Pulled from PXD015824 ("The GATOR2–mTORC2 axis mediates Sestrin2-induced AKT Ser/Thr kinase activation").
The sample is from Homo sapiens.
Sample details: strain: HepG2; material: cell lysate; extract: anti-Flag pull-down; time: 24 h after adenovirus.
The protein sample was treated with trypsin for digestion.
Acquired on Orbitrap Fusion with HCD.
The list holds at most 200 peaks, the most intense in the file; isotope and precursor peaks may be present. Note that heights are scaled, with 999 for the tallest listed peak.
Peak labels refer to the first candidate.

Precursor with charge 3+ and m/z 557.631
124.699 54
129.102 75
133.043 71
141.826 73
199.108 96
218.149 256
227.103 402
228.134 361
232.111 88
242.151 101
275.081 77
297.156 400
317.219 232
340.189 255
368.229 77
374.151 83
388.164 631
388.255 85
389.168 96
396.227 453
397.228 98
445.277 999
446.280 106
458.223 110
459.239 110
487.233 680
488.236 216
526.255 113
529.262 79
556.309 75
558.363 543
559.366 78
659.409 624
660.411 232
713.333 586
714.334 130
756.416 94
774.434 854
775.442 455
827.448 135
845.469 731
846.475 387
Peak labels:
y2 218.149
y3 317.219
y4 388.255
y5 445.277
y7 659.409
y8 774.434
y9 845.469
b2 228.134
b3 388.164
b4 487.233
b6 713.333
y1-18 129.102
a4 459.239
internal PE-28 199.108
internal PE 227.103
internal LGA 242.151
internal NC[Carbamidomethyl] 275.081
internal PEI 340.189
internal NC[Carbamidomethyl]V 374.151
C(cam) immonium 133.043
b3 isotope 389.168
y5 isotope 446.280
b4 isotope 488.236
y7 isotope 660.411
b6 isotope 714.334
y8 isotope 775.442
y9 isotope 846.475
Match: LNC[Carbamidomethyl]VPEIADTLGAVAK [very strong]
Modified residues: carbamidomethylation on C3
Molecular formula: C72H123N19O24S
Monoisotopic mass: 1669.8709 Da
Bond coverage: 11 of 15
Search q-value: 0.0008
Peptide ends: one end was not made by the enzyme
Order not shown by the fragments: L1-N2, P5-E6, T10-L11, A15-K16